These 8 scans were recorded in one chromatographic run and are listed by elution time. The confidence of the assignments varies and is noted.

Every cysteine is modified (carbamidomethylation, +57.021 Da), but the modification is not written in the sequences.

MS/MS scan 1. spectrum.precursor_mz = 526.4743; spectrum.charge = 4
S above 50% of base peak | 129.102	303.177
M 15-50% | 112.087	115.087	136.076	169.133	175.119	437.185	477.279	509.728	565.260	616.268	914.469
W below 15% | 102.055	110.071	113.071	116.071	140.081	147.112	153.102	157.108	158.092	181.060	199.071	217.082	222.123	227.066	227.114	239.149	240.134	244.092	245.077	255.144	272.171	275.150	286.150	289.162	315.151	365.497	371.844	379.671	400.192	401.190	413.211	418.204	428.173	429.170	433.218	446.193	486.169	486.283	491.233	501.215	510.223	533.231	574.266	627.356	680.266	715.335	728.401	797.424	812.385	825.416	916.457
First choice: SRS(+79.97)CREDQKPVM(+15.99)DDQR
Assignment confidence: 0.60
Also possible: S(+79.97)RSCREDQKPVM(+15.99)DDQR (prob. 0.40)
Localization is not certain.
From protein: HLA class II histocompatibility antigen gamma chain (CD74, P04233) | Position in protein: 6-21
Explained peaks, assuming the first: 102.055 is imm E | 112.087 is imm R-17 | 157.108 is y1-18 | 158.092 is y1-17 | 175.119 is y1 | 227.114 is b2-17 | 286.150 is y2-17 | 303.177 is y2 | 315.151 is b5-98(2+) | 379.671 is b6-98(2+) | 400.192 is y3-18 | 418.204 is y3 | 437.185 is b7-98(2+) | 486.169 is b7(2+) | 501.215 is b8-98(2+) | 533.231 is y4 | 565.260 is b9-98(2+) | 616.268 is y5-64 | 680.266 is y5 | 715.335 is y6-64 | 812.385 is y7-64

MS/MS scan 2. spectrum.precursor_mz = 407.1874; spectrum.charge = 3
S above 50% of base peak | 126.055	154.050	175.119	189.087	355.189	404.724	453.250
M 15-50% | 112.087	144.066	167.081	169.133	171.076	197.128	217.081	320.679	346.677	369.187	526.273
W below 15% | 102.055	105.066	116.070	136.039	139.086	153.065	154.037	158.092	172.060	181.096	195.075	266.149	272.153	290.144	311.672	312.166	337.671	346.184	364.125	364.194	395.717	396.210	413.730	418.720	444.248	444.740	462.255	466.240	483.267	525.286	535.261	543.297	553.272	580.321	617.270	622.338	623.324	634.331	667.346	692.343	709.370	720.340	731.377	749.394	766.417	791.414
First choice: SEPVS(+79.97)PPRDR
Assignment confidence: 0.99
Mods: phosphorylation on S5 | Theoretical neutral mass: 1218.5394 Da | Intensity explained: 59% | Bonds covered: 5 of 9 | From protein: Myocyte-specific enhancer factor 2C (MEF2C, Q06413) | Position in protein: 392-401 | Order not shown by the fragments: S1-E2, P3-S5, P7-R8
Explained peaks: 102.055 is imm E | 112.087 is imm R-17 | 158.092 is y1-17 | 169.133 is internal PV-28 | 175.119 is y1 | 189.087 is a2 | 197.128 is internal PV | 217.081 is b2 | 272.153 is y4(2+) | 290.144 is y2 | 311.672 is y5-18(2+) | 312.166 is y5-17(2+) | 320.679 is y5(2+) | 355.189 is y6-98(2+) | 364.125 is internal PVS(+79.97) | 369.187 is internal PRD | 404.724 is y7-98(2+) | 453.250 is y8-98(2+) | 466.240 is internal PPRD | 525.286 is y4-18 | 526.273 is y4-17 | 543.297 is y4 | 622.338 is y5-18 | 623.324 is y5-17 | 709.370 is y6-98

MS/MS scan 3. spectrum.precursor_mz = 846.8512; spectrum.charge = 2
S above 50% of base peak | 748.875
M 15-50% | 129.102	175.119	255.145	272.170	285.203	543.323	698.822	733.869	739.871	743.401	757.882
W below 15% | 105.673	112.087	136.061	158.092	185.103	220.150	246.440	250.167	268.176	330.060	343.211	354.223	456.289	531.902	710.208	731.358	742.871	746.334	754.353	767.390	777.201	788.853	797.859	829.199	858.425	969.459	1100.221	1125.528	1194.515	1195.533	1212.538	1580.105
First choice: KRS(+79.97)SS(+79.97)EDAESLAPR
Assignment confidence: 0.45
Also possible: KRS(+79.97)S(+79.97)SEDAESLAPR (prob. 0.35); KRSS(+79.97)S(+79.97)EDAESLAPR (prob. 0.15)
Localization is not certain.
From protein: La-related protein 7 (LARP7, Q4G0J3) | Position in protein: 296-309
Explained peaks, assuming the first: 112.087 is imm R-17 | 158.092 is y1-17 | 175.119 is y1 | 255.145 is y2-17 | 268.176 is b2-17 | 272.170 is y2 | 285.203 is b2 | 343.211 is y3 | 354.223 is b3-98 | 456.289 is y4 | 543.323 is y5 | 743.401 is y7 | 797.859 is precursor-98(2+) | 858.425 is y8 | 969.459 is y9-18

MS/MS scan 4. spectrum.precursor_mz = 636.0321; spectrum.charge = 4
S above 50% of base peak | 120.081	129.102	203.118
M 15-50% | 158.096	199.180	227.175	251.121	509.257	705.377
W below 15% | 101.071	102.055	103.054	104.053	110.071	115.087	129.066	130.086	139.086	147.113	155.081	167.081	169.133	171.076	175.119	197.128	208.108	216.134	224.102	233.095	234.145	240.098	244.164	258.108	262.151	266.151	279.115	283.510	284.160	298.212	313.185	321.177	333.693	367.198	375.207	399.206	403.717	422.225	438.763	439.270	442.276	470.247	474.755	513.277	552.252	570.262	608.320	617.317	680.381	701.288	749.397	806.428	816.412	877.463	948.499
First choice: FMEQSRS(+79.97)PSVS(+79.97)PSKQPVSTSSK
Assignment confidence: 0.40
Also possible: FMEQSRS(+79.97)PSVSPS(+79.97)KQPVSTSSK (prob. 0.10); FMEQS(+79.97)RSPSVS(+79.97)PSKQPVSTSSK (prob. 0.10); FMEQSRSPSVS(+79.97)PS(+79.97)KQPVSTSSK (prob. 0.05)
Localization is not certain.
Explained peaks, assuming the first: 101.071 is imm Q | 102.055 is imm E | 104.053 is imm M | 120.081 is imm F | 129.102 is y1-18 | 130.086 is y1-17 | 147.113 is y1 | 216.134 is y2-18 | 234.145 is y2 | 251.121 is a2 | 266.151 is internal PSV-18 | 279.115 is b2 | 284.160 is internal PSV | 313.185 is internal PSK | 321.177 is y3 | 422.225 is y4 | 509.257 is y5 | 608.320 is y6 | 705.377 is y7 | 749.397 is y15-98(2+) | 816.412 is y8-17

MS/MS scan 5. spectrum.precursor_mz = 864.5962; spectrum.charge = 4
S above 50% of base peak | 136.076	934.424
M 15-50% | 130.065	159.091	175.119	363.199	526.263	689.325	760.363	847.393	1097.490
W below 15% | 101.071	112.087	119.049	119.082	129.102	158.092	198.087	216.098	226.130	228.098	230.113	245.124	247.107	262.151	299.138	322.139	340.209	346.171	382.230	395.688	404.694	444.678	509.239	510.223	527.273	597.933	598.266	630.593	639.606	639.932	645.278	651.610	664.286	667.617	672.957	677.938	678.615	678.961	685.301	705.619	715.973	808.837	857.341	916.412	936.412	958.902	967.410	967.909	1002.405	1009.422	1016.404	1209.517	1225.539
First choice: RS(+79.97)RS(+79.97)HSDNDRPNCSWNTQYSSAYYTSR
Assignment confidence: 0.45
Also possible: RS(+79.97)RSHS(+79.97)DNDRPNCSWNTQYSSAYYTSR (prob. 0.20); RS(+79.97)RSHSDNDRPNCS(+79.97)WNTQYSSAYYTSR (prob. 0.15); RSRS(+79.97)HS(+79.97)DNDRPNCSWNTQYSSAYYTSR (prob. 0.05)
Localization is not certain.
From protein: Isoform 3 of Serine/arginine-rich splicing factor 10 (SRSF10, O75494-3) | Position in protein: 155-181
Explained peaks, assuming the first: 101.071 is imm Q | 112.087 is imm R-17 | 136.076 is imm Y | 158.092 is y1-17 | 159.091 is imm W | 175.119 is y1 | 198.087 is internal NT-18 | 216.098 is internal NT | 226.130 is b2-98 | 230.113 is internal TQ | 245.124 is y2-17 | 262.151 is y2 | 322.139 is internal SAY | 346.171 is y3-17 | 363.199 is y3 | 382.230 is b3-98 | 444.678 is b7-98(2+) | 509.239 is y4-17 | 526.263 is y4 | 689.325 is y5 | 760.363 is y6 | 847.393 is y7 | 916.412 is y8-18 | 934.424 is y8 | 1016.404 is b16-98(2+) | 1097.490 is y9 | 1225.539 is y10

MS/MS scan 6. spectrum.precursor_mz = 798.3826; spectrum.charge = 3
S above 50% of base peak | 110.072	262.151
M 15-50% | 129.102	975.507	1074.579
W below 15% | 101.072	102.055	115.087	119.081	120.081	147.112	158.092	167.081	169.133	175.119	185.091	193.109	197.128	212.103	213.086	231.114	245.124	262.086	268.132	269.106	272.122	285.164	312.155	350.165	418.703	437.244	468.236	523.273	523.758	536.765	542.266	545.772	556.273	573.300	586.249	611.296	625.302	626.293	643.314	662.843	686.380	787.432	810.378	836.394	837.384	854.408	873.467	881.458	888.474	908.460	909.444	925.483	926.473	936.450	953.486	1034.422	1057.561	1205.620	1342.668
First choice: QRSTST(+79.97)PNVHMVSTTLPVDSR
Assignment confidence: 0.35
Also possible: QRSTS(+79.97)TPNVHMVSTTLPVDSR (prob. 0.35); QRS(+79.97)TSTPNVHMVSTTLPVDSR (prob. 0.20); QRST(+79.97)STPNVHMVSTTLPVDSR (prob. 0.10)
Localization is not certain.
From protein: RAF proto-oncogene serine/threonine-protein kinase (RAF1, P04049) | Position in protein: 255-275
Explained peaks, assuming the first: 101.072 is a1 | 110.072 is imm H | 158.092 is y1-17 | 169.133 is internal PV-28 | 175.119 is y1 | 197.128 is internal PV | 212.103 is internal PN | 231.114 is internal MV | 245.124 is y2-17 | 262.151 is y2 | 269.106 is internal HM | 285.164 is b2 | 312.155 is internal PVD | 542.266 is b5-18 | 545.772 is b10-98(2+) | 556.273 is y5-17 | 573.300 is y5 | 586.249 is b10-17(2+) | 611.296 is b11-98(2+) | 643.314 is b6-98 | 662.843 is y12-18(2+) | 686.380 is y6 | 787.432 is y7 | 854.408 is b8-98 | 888.474 is y8 | 953.486 is b9-98 | 975.507 is y9 | 1034.422 is b9-17 | 1057.561 is y10-17 | 1074.579 is y10 | 1205.620 is y11 | 1342.668 is y12

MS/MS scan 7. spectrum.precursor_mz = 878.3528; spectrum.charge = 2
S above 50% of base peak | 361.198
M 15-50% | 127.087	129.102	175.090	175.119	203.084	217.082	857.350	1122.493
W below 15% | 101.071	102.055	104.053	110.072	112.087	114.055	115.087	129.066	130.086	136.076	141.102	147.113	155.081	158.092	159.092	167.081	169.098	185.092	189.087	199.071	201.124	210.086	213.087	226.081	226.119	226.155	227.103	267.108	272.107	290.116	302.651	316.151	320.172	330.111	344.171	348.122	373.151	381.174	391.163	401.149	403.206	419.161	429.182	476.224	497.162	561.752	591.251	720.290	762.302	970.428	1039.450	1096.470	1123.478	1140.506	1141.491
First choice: AMSEVTS(+79.97)LHEDDWR
Assignment confidence: 0.90
Also possible: AMSEVT(+79.97)SLHEDDWR (prob. 0.10)
Localization is not certain.
Mods: phosphorylation on S7 | Theoretical neutral mass: 1754.6971 Da | Intensity explained: 69% | Bonds covered: 10 of 13 | From protein: Lipolysis-stimulated lipoprotein receptor (LSR, Q86X29) | Position in protein: 430-443 | Order not shown by the fragments: A1-M2, V5-S7
Explained peaks, assuming the first: 102.055 is imm E | 104.053 is imm M | 110.072 is imm H | 112.087 is imm R-17 | 158.092 is y1-17 | 159.092 is imm W | 175.090 is a2 | 175.119 is y1 | 189.087 is internal SE-28 | 199.071 is internal SE-18 | 201.124 is internal VT | 203.084 is b2 | 217.082 is internal SE | 267.108 is internal HE | 272.107 is b3-18 | 290.116 is b3 | 316.151 is internal SEV | 330.111 is internal MSE-18 | 344.171 is y2-17 | 348.122 is internal MSE | 361.198 is y2 | 391.163 is a4 | 401.149 is b4-18 | 419.161 is b4 | 476.224 is y3 | 497.162 is internal EVTS(+79.97) | 591.251 is y4 | 720.290 is y5 | 857.350 is y6 | 970.428 is y7 | 1039.450 is y8-98 | 1140.506 is y9-98

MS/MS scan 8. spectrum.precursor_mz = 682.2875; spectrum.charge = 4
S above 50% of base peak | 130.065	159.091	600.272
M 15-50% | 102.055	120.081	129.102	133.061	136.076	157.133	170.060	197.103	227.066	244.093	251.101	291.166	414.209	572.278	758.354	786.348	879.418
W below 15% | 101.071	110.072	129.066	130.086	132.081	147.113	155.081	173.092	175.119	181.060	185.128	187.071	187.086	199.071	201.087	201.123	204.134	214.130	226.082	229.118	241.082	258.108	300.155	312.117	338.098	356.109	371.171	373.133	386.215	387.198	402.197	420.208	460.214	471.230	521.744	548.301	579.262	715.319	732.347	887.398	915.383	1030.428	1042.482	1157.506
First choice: GRAEGEWEDQEALDYFS(+79.97)DKESGK
Assignment confidence: 0.99
Mods: phosphorylation on S17 | Theoretical neutral mass: 2725.1181 Da | Intensity explained: 73% | Bonds covered: 12 of 22 | From protein: Bcl-2-associated transcription factor 1 (BCLAF1, Q9NYF8) | Position in protein: 369-391 | Order not shown by the fragments: G1-R2, A3-E4, Q10-D18
Explained peaks: 101.071 is imm Q | 102.055 is imm E | 120.081 is imm F | 129.102 is y1-18 | 130.086 is y1-17 | 136.076 is imm Y | 147.113 is y1 | 157.133 is internal AL-28 | 159.091 is imm W | 173.092 is internal AE-28 | 185.128 is internal AL | 187.071 is internal EG | 197.103 is b2-17 | 201.087 is internal AE | 201.123 is internal LD-28 | 204.134 is y2 | 214.130 is b2 | 229.118 is internal LD | 244.093 is internal DQ | 258.108 is internal QE | 291.166 is y3 | 300.155 is internal ALD | 373.133 is internal EDQ | 386.215 is a4 | 402.197 is y4-18 | 414.209 is b4 | 420.208 is y4 | 471.230 is b5 | 521.744 is y9-98(2+) | 548.301 is y5 | 572.278 is a6 | 579.262 is y10-98(2+) | 600.272 is b6 | 732.347 is y7-98 | 758.354 is a7 | 786.348 is b7 | 879.418 is y8-98 | 887.398 is a8 | 915.383 is b8 | 1030.428 is b9 | 1042.482 is y9-98 | 1157.506 is y10-98

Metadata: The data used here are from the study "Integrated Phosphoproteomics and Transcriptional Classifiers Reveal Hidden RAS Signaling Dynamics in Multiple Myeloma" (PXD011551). Organism of origin: Homo sapiens. The proteins were cleaved with trypsin. Precursors were fragmented using HCD; instrument: Q Exactive Plus.